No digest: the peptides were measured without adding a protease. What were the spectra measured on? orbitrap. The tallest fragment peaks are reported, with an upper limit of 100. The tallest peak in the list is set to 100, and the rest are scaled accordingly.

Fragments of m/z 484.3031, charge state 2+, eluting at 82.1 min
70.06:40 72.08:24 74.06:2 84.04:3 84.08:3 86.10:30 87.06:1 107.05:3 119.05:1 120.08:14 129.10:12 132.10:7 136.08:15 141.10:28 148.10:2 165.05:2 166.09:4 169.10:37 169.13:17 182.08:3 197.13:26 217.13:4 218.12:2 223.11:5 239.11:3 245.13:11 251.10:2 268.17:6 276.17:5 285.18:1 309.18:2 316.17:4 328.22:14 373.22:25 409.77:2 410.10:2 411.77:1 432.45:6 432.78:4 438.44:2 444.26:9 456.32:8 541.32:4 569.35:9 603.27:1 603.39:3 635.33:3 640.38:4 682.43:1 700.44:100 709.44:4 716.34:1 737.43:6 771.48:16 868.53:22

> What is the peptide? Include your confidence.
VPAPFKPVI
Chance of being right: 99%
Other contenders: none found

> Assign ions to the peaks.
132.10: y1, 328.22: y3, 456.32: y4, 603.39: y5, 700.44: y6, 771.48: y7, 868.53: y8, 197.13: b2, 268.17: b3, 640.38: b6, 737.43: b7, 169.13: a2, 709.44: a7, 141.10: int(PA-CO), 169.10: int(PA), 217.13: int(PF-CO), 245.13: int(PF), 276.17: int(FK), 316.17: int(APF), 373.22: int(PFK), 444.26: int(APFK), 569.35: int(PFKPV), 70.06: immonium P, 72.08: immonium V, 84.08: immonium K-NH3, 86.10: immonium L/I, 120.08: immonium F

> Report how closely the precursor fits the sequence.
m/z calculated: 484.3024. Resulting error: +1.5 ppm.

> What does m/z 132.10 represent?
mz=132.10; ion=y1; description=the last residue (I), charge 1+